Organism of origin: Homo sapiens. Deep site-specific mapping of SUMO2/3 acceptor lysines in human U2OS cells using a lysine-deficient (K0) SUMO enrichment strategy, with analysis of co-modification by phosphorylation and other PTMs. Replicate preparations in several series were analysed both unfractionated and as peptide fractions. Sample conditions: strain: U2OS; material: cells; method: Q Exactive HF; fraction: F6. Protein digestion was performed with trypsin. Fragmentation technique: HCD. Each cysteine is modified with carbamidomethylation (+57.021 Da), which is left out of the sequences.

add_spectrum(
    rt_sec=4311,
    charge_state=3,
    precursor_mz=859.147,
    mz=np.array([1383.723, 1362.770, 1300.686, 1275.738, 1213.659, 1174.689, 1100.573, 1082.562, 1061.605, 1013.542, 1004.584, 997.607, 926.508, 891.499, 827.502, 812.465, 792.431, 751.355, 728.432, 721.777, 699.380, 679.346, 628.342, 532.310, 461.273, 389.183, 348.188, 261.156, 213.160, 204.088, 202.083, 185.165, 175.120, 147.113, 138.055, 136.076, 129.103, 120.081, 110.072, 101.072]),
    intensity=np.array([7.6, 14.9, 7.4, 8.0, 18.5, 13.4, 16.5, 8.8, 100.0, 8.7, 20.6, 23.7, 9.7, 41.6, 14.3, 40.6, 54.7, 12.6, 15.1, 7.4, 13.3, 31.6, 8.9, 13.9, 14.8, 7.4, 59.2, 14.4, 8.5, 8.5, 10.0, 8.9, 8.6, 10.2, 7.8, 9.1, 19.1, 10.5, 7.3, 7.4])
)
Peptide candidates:
1) LRETQAINSSLSTLGLVIM[Oxidation]ALSNK, 99%
Mods: oxidation on M19; Share of listed intensity explained: 89%; Organism: Homo sapiens
Marked peaks: imm(Q) 101.072; y1-H2O 129.103; y1 147.113; internal LV-CO 185.165; internal NS 202.083; internal LV 213.160; y2 261.156; y3 348.188; y4 461.273; y5 532.310; b5 628.342; y6 679.346; b6 699.380; y7-CH4SO 728.432; y7 792.431; b7 812.465; y8-CH4SO 827.502; y8 891.499; b8 926.508; y10-CH4SO 997.607; y9 1004.584; b9 1013.542; y10 1061.605; b10-H2O 1082.562; b10 1100.573; y11 1174.689; b11 1213.659; y12 1275.738; b12 1300.686; y13 1362.770; b13-H2O 1383.723